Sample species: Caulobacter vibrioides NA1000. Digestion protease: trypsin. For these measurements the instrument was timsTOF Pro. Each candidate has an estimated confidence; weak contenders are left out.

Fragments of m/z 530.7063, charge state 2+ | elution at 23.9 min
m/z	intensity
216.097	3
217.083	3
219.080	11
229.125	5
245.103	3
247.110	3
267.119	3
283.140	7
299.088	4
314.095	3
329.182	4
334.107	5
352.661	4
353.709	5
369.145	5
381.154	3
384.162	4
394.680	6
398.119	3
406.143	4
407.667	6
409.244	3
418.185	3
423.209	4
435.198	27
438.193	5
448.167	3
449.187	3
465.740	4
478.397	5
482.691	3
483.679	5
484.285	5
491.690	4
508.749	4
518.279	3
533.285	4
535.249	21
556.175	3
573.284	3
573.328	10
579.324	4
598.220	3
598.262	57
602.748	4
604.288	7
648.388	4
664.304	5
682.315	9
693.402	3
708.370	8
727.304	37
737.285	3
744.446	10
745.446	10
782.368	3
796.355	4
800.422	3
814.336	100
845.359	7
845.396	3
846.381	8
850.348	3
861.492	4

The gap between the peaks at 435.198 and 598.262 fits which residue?
The gap amounts to 163.064; the matching residue is tyrosine (Y) at residue mass 163.063.

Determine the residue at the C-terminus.
That is arginine (R).

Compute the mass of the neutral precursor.
The expression (m/z − 1.00728) × 2 evaluates to 1059.398 Da.

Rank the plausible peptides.
DMSEYMER
Probability: 0.95

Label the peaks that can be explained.
- y6+, 814.336
- y4+, 598.262
- y5+, 727.304
- y3+, 435.198
- a2+, 219.080
- y6++, 407.667
- b3+, 334.107
- int SE, 217.083

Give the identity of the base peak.
The ion observed at m/z 814.336 is y6+. It represents the last 6 residues (SEYMER), charge 1+.

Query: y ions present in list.
y3, y4, y5 and y6.

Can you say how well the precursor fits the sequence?
That is an error of -2.0 ppm, since the calculated m/z is 530.7073.

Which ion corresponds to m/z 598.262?
The peak at m/z 598.262 is assigned to y4+, which represents the last 4 residues (YMER), charge 1+.